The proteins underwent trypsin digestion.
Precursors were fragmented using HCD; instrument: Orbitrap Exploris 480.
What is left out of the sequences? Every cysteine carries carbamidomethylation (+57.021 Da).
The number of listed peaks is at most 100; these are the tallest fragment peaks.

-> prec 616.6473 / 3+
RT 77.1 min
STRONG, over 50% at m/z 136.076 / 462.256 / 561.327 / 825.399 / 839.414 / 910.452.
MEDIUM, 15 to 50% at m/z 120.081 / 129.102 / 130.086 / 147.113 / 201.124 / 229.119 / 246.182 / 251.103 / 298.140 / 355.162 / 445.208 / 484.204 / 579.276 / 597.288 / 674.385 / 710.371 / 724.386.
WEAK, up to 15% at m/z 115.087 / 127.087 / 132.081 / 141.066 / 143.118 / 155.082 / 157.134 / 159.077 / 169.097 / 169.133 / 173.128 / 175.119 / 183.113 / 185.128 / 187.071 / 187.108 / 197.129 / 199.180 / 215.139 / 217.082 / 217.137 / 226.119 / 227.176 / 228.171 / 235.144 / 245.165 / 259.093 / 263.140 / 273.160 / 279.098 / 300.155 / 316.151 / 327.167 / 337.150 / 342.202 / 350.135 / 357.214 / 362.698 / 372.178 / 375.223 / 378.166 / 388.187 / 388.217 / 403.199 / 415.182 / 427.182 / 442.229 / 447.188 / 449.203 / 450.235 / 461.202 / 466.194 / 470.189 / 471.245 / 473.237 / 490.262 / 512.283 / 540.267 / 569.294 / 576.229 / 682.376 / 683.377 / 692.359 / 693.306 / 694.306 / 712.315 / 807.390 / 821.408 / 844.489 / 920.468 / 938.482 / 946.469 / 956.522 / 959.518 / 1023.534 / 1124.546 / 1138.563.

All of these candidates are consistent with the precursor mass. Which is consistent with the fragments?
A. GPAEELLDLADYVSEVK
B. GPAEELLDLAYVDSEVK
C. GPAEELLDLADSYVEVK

It is A, GPAEELLDLADYVSEVK.

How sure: 99%
Annotated peaks: {"127.087": "a2", "129.102": "y1-H2O", "130.086": "y1-NH3", "136.076": "imm Y", "147.113": "y1", "155.082": "b2", "157.134": "internal LA-CO", "159.077": "internal AD-CO", "169.097": "internal PA", "185.128": "internal LA", "187.071": "internal AD", "187.108": "internal VS", "199.180": "internal LL-CO", "201.124": "internal LD-CO", "217.082": "internal SE", "226.119": "b3", "227.176": "internal LL", "228.171": "y2-H2O", "229.119": "internal LD", "235.144": "internal YV-CO", "246.182": "y2", "251.103": "internal DY-CO", "259.093": "internal EE", "263.140": "internal YV", "279.098": "internal DY", "298.140": "internal PAE", "300.155": "internal DLA", "316.151": "internal VSE", "327.167": "a4", "337.150": "b4-H2O", "342.202": "internal LLD", "350.135": "internal ADY", "355.162": "b4", "357.214": "y3-H2O", "362.698": "y6++", "372.178": "internal EEL", "375.223": "y3", "378.166": "internal DYV", "415.182": "internal DLAD", "427.182": "internal PAEE", "449.203": "internal ADYV", "462.256": "y4", "466.194": "b5-H2O", "471.245": "internal ELLD", "484.204": "b5", "540.267": "internal PAEEL", "561.327": "y5", "569.294": "a6", "579.276": "b6-H2O", "597.288": "b6", "682.376": "a7", "692.359": "b7-H2O", "710.371": "b7", "724.386": "y6", "807.390": "b8-H2O", "821.408": "y7-H2O", "825.399": "b8", "839.414": "y7", "910.452": "y8", "920.468": "b9-H2O", "938.482": "b9", "1023.534": "y9", "1124.546": "b11", "1138.563": "y10"}